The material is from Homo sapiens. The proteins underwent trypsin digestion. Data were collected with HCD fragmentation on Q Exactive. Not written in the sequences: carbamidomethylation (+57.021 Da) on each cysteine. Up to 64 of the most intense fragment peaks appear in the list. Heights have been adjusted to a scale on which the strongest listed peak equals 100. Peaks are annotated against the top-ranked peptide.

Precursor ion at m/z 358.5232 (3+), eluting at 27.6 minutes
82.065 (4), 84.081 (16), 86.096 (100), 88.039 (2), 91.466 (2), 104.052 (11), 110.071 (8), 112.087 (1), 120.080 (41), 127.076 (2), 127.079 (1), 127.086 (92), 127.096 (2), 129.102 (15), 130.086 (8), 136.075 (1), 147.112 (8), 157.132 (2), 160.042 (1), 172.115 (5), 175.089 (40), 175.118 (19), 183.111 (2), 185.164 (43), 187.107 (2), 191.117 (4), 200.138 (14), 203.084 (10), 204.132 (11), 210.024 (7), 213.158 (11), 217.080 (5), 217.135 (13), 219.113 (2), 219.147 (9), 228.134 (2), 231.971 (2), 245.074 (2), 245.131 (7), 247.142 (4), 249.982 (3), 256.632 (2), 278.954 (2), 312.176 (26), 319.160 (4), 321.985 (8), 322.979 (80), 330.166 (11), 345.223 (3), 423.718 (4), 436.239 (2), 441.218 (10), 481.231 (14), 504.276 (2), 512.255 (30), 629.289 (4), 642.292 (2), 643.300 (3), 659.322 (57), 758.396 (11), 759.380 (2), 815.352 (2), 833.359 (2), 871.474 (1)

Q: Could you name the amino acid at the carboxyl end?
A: Residue: arginine (R).

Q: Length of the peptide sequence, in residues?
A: Number of residues: 9.

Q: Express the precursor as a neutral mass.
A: (m/z − 1.00728) × 3 = 1072.548 Da.

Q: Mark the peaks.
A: {"y1": 175.12, "y2": 312.18, "y3": 441.22, "y4": 512.26, "y4 2+": 256.63, "y5": 659.32, "y5 2+": 330.17, "y6": 758.40, "y7": 871.47, "y7 2+": 436.24, "b2": 203.08, "y5-NH3": 642.29, "a2": 175.09, "internal-LV-CO": 185.16, "internal-FA-CO": 191.12, "internal-LV": 213.16, "internal-ML-CO": 217.14, "internal-FA": 219.11, "internal-VF-CO": 219.15, "internal-ML": 245.13, "internal-VF": 247.14, "imm(L/I)": 86.10, "imm(M)": 104.05, "imm(H)": 110.07, "imm(R-NH3)": 112.09, "imm(F)": 120.08}

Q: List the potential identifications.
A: AMLVFAEHR (0.99)